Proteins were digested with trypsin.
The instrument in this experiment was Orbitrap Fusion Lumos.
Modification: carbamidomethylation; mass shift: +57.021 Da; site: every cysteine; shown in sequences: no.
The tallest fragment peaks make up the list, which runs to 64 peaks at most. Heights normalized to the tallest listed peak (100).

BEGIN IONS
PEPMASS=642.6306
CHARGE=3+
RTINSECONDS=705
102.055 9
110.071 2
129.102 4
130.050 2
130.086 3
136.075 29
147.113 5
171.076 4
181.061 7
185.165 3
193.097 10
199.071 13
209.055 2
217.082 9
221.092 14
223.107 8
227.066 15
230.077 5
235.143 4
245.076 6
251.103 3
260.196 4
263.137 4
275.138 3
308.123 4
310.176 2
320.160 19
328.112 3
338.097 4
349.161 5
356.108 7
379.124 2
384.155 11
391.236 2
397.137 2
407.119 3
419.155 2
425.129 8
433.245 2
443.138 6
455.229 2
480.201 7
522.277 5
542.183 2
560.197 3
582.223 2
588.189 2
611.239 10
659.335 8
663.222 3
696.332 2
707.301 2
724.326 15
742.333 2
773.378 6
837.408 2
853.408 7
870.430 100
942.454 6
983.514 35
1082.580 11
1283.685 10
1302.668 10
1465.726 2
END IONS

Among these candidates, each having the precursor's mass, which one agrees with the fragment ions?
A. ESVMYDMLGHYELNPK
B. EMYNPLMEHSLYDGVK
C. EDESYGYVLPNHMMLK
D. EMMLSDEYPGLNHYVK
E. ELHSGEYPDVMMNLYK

Answer: C
How many b and y ions match? 2 for A, 1 for B, 12 for C, 1 for D and 2 for E.

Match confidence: confident
Fragment annotation: y1 at 147.113, y2 at 260.196, y3 at 391.236, y4 at 522.277, y5 at 659.335, y6 at 773.378, y7 at 870.430, y8 at 983.514, y9 at 1082.580, y11 at 1302.668, y12 at 1465.726, b2 at 245.076, y1-H2O at 129.102, y1-NH3 at 130.086, y7-NH3 at 853.408, b2-H2O at 227.066, b3-H2O at 356.108, b4-H2O at 443.138, b6-H2O at 663.222, a1 at 102.055, a2 at 217.082, int(YG-CO) at 193.097, int(YG) at 221.092, int(SY-CO) at 223.107, int(YV-CO) at 235.143, int(SY) at 251.103, int(YV) at 263.137, int(SYG) at 308.123, int(GYV) at 320.160, int(PNH) at 349.161, int(YGY) at 384.155, int(GYVL) at 433.245, int(PNHM) at 480.201, int(PNHMM) at 611.239, int(PNHMML) at 724.326, immonium H at 110.071, immonium Y at 136.075